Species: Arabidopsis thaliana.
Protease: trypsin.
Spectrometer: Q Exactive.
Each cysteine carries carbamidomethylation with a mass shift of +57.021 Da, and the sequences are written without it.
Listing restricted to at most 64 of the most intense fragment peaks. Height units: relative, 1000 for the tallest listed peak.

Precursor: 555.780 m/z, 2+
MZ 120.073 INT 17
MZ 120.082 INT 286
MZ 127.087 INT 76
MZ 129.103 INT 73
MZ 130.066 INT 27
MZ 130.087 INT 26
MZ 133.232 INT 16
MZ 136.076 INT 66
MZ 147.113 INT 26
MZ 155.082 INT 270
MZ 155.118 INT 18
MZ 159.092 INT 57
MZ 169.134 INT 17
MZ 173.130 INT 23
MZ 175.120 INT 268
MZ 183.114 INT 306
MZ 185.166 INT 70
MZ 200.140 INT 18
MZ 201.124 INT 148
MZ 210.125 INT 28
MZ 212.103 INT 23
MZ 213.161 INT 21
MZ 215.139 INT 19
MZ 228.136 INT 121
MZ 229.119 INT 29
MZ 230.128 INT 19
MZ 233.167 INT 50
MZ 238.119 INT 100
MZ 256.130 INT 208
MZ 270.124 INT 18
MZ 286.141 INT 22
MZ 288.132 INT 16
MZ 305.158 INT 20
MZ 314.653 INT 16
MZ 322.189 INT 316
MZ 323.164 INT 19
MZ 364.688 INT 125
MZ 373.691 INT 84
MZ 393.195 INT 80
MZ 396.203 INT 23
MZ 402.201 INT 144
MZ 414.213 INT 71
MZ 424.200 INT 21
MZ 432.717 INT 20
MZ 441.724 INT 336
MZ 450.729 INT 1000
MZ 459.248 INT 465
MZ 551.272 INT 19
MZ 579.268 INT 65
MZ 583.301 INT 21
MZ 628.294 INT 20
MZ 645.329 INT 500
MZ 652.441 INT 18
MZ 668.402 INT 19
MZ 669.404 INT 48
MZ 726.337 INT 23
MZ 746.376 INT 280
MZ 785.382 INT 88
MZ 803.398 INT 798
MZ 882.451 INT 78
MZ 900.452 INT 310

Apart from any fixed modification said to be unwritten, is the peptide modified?
Affirmative: cyclisation to pyroglutamate on the N-terminus.

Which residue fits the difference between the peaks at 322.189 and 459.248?
The gap is 137.059, which matches histidine (H), residue mass 137.059.

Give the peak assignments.
mz,ion
175.120,y1 +R
322.189,y2 +F
459.248,y3 +H
645.329,y4 +W
323.164,y4++
746.376,y5 +T
373.691,y5++
803.398,y6 +G
402.201,y6++
900.452,y7 +P
450.729,y7++
314.653,y4-NH3++
364.688,y5-H2O++
785.382,y6-H2O
393.195,y6-H2O++
441.724,y7-H2O++
183.114,a2
127.087,int. PG-CO
155.082,int. PG
238.119,int. PGT-H2O
256.130,int. PGT
579.268,int. PGTWH
726.337,int. PGTWHF
120.082,imm. F
159.092,imm. W

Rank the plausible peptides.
{"[-17.0265]-QVPGTWHFR": "near certain, 99%"}

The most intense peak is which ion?
m/z 450.729 is labelled y7++, which refers to the last 7 residues (PGTWHFR), charge 2+.

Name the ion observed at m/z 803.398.
m/z 803.398 represents y6, namely the last 6 residues (GTWHFR), charge 1+.

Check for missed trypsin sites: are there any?
Zero missed sites.